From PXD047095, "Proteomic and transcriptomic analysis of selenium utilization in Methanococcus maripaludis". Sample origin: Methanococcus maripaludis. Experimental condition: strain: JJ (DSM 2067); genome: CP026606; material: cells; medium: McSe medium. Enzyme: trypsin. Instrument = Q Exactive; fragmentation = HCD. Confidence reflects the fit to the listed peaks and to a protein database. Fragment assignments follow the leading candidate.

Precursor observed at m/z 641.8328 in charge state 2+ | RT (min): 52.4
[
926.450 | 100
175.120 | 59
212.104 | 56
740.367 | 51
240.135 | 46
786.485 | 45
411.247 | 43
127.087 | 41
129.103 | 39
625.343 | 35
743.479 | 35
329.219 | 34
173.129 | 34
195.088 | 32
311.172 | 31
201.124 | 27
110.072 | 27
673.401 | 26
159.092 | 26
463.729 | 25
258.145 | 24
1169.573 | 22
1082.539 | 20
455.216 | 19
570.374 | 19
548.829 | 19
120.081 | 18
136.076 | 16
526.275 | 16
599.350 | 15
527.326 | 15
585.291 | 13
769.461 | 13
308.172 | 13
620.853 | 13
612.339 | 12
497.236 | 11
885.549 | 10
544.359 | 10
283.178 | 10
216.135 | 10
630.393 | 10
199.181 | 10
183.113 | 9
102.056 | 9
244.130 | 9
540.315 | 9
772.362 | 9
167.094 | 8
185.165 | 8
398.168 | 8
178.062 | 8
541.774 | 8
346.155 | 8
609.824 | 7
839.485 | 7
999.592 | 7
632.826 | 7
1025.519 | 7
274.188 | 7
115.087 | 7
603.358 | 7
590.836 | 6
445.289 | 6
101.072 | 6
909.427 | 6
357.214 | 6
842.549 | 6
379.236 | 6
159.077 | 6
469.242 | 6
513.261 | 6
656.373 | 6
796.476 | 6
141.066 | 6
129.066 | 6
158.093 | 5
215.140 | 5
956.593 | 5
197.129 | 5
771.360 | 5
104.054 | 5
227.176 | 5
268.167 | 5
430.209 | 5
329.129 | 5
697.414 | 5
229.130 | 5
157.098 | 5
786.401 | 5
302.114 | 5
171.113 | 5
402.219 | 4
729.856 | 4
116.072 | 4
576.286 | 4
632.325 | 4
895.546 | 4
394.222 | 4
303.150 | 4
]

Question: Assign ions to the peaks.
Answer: 175.120 y1 +R; 274.188 y2 +V; 411.247 y3 +H; 526.275 y4 +D; 625.343 y5 +V; 740.367 y6 +D; 926.450 y7 +W; 463.729 y7(2+); 1025.519 y8 +V; 513.261 y8(2+); 1082.539 y9 +G; 541.774 y9(2+); 1169.573 y10 +S; 585.291 y10(2+); 201.124 b2 +IS; 258.145 b3 +G; 357.214 b4 +V; 158.093 y1-NH3; 394.222 y3-NH3; 909.427 y7-NH3; 455.216 y7-NH3(2+); 576.286 y10-H2O(2+); 183.113 b2-H2O; 240.135 b3-H2O; 173.129 a2; 329.219 a4; 632.826 prec-H2O(2+); 129.103 GV-CO internal; 157.098 GV internal; 244.130 SGV internal; 302.114 WD internal; 430.209 SGVW internal; 110.072 immonium H; 159.092 immonium W

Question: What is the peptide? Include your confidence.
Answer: ISGVWDVDHVR [0.99]

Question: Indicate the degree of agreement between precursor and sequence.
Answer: We calculate m/z 641.8306, so the error is +3.5 ppm.

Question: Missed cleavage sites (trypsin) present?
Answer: None.